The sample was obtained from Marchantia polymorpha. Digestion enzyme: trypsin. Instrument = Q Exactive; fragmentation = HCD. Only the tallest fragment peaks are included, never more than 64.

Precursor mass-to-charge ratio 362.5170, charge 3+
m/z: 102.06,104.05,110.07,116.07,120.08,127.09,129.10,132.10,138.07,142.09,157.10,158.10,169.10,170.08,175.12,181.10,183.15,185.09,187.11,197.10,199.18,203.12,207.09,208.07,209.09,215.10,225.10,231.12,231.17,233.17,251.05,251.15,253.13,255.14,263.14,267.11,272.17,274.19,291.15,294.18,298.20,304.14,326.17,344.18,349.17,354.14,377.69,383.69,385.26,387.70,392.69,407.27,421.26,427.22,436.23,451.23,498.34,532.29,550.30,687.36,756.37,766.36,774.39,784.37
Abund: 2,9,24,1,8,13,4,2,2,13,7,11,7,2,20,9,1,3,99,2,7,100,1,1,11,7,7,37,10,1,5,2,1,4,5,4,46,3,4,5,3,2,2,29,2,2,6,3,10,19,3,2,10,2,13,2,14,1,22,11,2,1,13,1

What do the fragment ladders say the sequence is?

The precursor has m/z 362.5170 and charge 3+, which gives a neutral mass of 1084.529 Da.

y series read C-terminus first; origin at water plus a proton (19.018):
y1 175.12: +156.10 = R
y2 274.19: +99.07 = V
y3 421.26: +147.07 = F
y4 550.30: +129.04 = E
y5 687.36: +137.06 = H
y6 774.39: +87.03 = S
From the last y ion to the intact peptide (MH+): 311.15 = residues not identified by this step

From these steps alone: <311.15>SHEFVR.

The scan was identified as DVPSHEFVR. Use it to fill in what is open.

The gap of 311.15 is DVP, calculated 311.148.
Whole peptide: calculated 1084.530 Da, measured 1084.529.

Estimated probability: 0.99
Fragment matches: 175.12 [y1] | 274.19 [y2] | 421.26 [y3] | 550.30 [y4] | 687.36 [y5] | 344.18 [y5(2+)] | 774.39 [y6] | 387.70 [y6(2+)] | 436.23 [y7(2+)] | 291.15 [y7(3+)] | 215.10 [b2] | 532.29 [y4-18] | 427.22 [y7-18(2+)] | 187.11 [a2] | 157.10 [internal PS-28] | 185.09 [internal PS] | 197.10 [internal SH-28] | 207.09 [internal SH-18] | 225.10 [internal SH] | 267.11 [internal HE] | 354.14 [internal SHE] | 102.06 [E immonium] | 110.07 [H immonium] | 120.08 [F immonium]